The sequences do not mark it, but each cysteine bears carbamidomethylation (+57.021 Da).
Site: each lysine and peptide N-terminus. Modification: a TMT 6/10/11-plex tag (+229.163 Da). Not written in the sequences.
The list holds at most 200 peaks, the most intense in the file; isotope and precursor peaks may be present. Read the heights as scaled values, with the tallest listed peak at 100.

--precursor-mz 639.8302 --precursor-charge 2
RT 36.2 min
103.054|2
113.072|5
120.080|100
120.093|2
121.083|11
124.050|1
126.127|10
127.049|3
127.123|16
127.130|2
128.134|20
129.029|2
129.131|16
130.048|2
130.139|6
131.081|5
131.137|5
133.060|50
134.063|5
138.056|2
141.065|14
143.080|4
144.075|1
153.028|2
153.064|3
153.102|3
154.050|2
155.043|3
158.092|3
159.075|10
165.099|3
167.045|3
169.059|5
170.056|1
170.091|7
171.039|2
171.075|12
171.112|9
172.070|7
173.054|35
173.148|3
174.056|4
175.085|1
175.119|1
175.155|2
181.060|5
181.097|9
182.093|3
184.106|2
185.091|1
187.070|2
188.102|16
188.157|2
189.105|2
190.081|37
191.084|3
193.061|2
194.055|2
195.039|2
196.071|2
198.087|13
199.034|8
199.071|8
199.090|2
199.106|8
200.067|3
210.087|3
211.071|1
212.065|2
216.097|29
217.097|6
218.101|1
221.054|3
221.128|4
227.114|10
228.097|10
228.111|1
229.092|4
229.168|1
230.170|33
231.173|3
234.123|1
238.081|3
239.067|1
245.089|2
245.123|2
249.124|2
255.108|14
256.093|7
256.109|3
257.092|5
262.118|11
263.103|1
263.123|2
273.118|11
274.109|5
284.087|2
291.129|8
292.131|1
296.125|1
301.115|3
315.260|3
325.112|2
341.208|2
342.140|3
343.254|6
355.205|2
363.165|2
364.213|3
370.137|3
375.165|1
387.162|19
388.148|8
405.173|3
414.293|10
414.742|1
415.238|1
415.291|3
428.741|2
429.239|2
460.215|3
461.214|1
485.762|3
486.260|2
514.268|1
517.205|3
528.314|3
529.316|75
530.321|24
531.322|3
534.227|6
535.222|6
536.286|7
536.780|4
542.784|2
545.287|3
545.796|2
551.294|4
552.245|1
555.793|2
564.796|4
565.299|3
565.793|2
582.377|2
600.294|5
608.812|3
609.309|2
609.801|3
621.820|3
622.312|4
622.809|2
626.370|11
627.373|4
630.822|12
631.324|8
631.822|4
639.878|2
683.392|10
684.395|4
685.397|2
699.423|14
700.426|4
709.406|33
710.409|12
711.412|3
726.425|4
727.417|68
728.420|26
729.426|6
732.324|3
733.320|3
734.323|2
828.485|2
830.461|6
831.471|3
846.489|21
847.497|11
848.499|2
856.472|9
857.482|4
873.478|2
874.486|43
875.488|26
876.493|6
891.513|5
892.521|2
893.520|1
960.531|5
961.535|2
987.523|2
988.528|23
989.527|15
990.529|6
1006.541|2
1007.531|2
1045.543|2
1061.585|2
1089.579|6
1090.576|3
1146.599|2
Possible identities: {"LADPTFNTGN": "firm, 99%"}
Cleavages seen: 9 of 9; Precursor neutral mass: 1277.646 Da; Peptide ends: one end was not made by the enzyme; Order taken from the database: none
Fragment ions: immonium F at 120.080, b3 at 529.316, b5 at 727.417, y1 at 133.060, b6 at 874.486, y2 at 190.081, y2-NH3 at 173.054, intact tag at 230.170, b5-H2O at 709.406, NT internal at 216.097, b5+i at 728.420, b6+i at 875.488, b3+i at 530.321, b7 at 988.528, a6 at 846.489, reporter ion at 128.134, y4-H2O at 387.162, reporter ion at 129.131, NT-CO internal at 188.102, reporter ion at 127.123, b7+i at 989.527, TG-H2O internal at 141.065, a5 at 699.423, NT-H2O internal at 198.087, b5-H2O+i at 710.409, precursor-H2O(2+) at 630.822, y3-H2O at 273.118, b4 at 626.370, FN internal at 262.118, immonium F+i at 121.083, a6+i at 847.497, reporter ion at 126.127, b2 at 414.293, TG internal at 159.075, PT-H2O internal at 181.097, b6-H2O at 856.472, PT-CO internal at 171.112, precursor-H2O(2+)+i at 631.324, y4-NH3 at 388.148, PT internal at 199.106, y3 at 291.129, y2-H2O at 172.070, reporter ion at 130.139, b7+2i at 990.529, b1 at 343.254, y5-H2O at 534.227, b8 at 1089.579, b5+2i at 729.426, b6+2i at 876.493, a7 at 960.531, reporter ion at 131.137, y1+i at 134.063, TG-CO internal at 131.081, a5+i at 700.426, precursor-H2O(2+)+2i at 631.822, TF-CO internal at 221.128, b6-H2O+i at 857.482, b4+i at 627.373, y2-NH3+i at 174.056, intact tag+i at 231.173, b5-H2O+2i at 711.412, y4 at 405.173, y7-NH3 at 733.320, b3+2i at 531.322, a1 at 315.260, b8+i at 1090.576, PTFN internal at 460.215, y7-H2O at 732.324, y2+i at 191.084, NT-CO internal+i at 189.105, NT-H2O internal+i at 199.090, TF internal at 249.124, b9 at 1146.599, AD internal at 187.070, FN internal+i at 263.123, a6+2i at 848.499, y7-NH3+i at 734.323, a7+i at 961.535, reporter ion at 127.130, TFN internal at 363.165, a8 at 1061.585, y3+i at 292.131, y5 at 552.245, FN-CO internal at 234.123

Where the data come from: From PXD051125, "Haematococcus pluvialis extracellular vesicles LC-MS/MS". The sample: organism: Haematococcus pluvialis; material: extracellular vesicles from culture medium; treatment: high light (350 µmol/m2/s) and sodium acetate (45 mM) stress; extract: exosome protein extraction kit, tryptic peptides; method: TMT labelling, HPLC fractionation, LC-MS/MS. Peptides were produced with trypsin as the protease.